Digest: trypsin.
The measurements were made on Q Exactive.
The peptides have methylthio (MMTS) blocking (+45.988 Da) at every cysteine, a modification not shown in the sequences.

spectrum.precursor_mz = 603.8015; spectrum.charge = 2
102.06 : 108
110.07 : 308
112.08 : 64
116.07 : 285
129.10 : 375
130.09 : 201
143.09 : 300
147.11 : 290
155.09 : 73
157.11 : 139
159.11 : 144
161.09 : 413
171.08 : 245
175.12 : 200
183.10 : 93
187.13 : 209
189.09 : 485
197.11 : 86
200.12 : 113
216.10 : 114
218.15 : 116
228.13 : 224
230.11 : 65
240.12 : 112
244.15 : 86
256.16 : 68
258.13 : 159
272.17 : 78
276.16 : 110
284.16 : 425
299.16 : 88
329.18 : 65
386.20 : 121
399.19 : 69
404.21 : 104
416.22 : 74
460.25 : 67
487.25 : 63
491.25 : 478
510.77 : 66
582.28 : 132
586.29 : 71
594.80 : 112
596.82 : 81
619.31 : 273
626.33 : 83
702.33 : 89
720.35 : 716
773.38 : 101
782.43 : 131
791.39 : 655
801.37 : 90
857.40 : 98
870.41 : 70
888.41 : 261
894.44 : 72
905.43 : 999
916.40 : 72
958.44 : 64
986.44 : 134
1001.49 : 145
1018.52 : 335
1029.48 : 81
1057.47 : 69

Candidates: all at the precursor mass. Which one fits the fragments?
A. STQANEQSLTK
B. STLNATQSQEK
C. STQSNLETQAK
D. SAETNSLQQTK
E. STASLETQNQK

Pick B, STLNATQSQEK. Matched b and y ions stand at 3 for A, 12 for B, 4 for C, 2 for D and 4 for E.

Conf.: very strong
Peak assignments: 102.06 = E immonium; 130.09 = y1-NH3; 147.11 = y1; 161.09 = a2; 171.08 = b2-H2O; 189.09 = b2; 228.13 = int(LN); 230.11 = int(TQ); 276.16 = y2; 284.16 = b3-H2O; 329.18 = int(TLN); 404.21 = y3; 416.22 = b4; 487.25 = b5; 491.25 = y4; 594.80 = precursor-H2O++; 619.31 = y5; 720.35 = y6; 773.38 = y7-H2O; 791.39 = y7; 888.41 = y8-NH3; 905.43 = y8; 1001.49 = y9-NH3; 1018.52 = y9